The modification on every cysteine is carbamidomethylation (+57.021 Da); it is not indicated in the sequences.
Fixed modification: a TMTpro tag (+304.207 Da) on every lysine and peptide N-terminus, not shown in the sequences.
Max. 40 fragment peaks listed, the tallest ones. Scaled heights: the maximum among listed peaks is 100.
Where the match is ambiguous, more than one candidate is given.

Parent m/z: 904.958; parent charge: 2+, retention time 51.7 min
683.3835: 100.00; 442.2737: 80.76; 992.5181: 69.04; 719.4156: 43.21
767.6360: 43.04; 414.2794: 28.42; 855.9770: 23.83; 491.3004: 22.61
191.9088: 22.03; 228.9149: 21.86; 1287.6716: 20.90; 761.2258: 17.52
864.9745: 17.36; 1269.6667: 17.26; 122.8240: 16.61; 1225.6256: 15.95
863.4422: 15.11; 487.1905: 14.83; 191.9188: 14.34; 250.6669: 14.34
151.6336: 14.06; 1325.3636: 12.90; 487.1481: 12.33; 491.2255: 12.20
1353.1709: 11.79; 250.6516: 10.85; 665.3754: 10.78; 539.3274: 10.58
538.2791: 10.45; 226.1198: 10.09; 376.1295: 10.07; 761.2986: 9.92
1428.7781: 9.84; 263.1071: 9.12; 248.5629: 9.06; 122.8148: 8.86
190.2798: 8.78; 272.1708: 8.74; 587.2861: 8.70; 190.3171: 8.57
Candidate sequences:
1. HPPT[Phospho]PPDPSGGLPR (confidence 99%)
Modifications: phosphorylation on T4 | Theoretical neutral mass: 1807.8943 Da | Explained intensity: 47% | Source protein: Gamma-aminobutyric acid type B receptor subunit 1 (Gabbr1, Q9WV18) | Residues whose order the peaks leave open: P3-T4, P5-D7, P8-L12, P13-R14
Annotated peaks: {"y2": 272.1708, "y7": 683.3835, "y10": 992.5181, "b1": 442.2737, "b2": 539.3274, "y7-H2O": 665.3754, "y11-H3PO4²⁺": 538.2791, "b4-H3PO4": 719.4156, "b10-H3PO4": 1269.6667, "a1": 414.2794, "int PPT[Phospho]": 376.1295}

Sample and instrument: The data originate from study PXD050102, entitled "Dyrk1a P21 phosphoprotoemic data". Sampled organism(s): Mus musculus. Recorded for this sample: material: whole brain; time: postnatal day 21; extract: phosphopeptide immunoaffinity enrichment. The peptides come from proteins digested with trypsin. Peptides were fragmented with HCD and the spectra were recorded on Orbitrap Fusion.